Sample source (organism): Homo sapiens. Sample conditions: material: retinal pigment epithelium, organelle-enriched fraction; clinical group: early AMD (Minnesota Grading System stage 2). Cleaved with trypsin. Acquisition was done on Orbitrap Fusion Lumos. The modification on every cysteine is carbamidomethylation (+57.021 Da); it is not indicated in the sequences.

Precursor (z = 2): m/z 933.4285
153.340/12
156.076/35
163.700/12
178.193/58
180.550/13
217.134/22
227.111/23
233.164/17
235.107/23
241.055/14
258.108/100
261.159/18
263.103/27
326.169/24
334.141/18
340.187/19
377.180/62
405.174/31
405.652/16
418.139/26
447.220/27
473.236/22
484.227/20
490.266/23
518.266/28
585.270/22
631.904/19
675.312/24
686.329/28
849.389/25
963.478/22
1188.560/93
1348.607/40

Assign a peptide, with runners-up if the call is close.
AADFLCPELYTTAWAH
Confidence: near certain

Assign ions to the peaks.
- 258.108: b3
- 1188.560: y10
- 377.180: a4
- 1348.607: y11
- 156.076: y1
- 405.174: b4
- 518.266: b5
- 686.329: y6
- 447.220: ADFL internal
- 263.103: DF internal
- 849.389: y7
- 227.111: y2
- 235.107: DF-CO internal
- 490.266: a5
- 585.270: y5
- 484.227: y4
- 340.187: PEL internal
- 334.141: ADF internal
- 261.159: FL internal
- 233.164: FL-CO internal

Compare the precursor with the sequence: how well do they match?
The deviation from the calculated m/z of 933.4300 is -1.6 ppm.

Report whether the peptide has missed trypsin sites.
No missed sites.

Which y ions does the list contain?
y1, y2, y4, y5, y6, y7, y10 and y11.